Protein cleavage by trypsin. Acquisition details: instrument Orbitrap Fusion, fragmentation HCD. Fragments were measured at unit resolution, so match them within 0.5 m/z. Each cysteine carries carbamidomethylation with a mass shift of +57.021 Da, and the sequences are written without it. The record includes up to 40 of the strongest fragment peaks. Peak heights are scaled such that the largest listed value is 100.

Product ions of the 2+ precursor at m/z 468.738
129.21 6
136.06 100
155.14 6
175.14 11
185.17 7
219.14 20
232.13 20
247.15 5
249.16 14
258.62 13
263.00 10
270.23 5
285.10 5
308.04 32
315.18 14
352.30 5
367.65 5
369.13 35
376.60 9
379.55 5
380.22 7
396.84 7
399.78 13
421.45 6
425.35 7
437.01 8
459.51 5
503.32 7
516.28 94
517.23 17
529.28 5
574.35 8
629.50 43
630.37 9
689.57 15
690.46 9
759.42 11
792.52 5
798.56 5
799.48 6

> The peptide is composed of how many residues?
The peptide is 8 residues long.

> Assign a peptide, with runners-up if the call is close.
SGYIFHGR - 99%

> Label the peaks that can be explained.
136.06  imm Y
516.28  y4
629.50  y5
369.13  y3
308.04  b3
232.13  y2
517.23  y4 iso1
315.18  y5(2+)
258.62  y4(2+)
175.14  y1
630.37  y5 iso1
396.84  y6(2+)
425.35  y7(2+)
352.30  y3-17
792.52  y6

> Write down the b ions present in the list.
b3.

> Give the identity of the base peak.
Peak m/z 136.06 -> imm Y: the immonium ion of tyrosine.

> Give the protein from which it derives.
Large ribosomal subunit protein uL18 (rplR, A9W4S4), residues 98 to 105.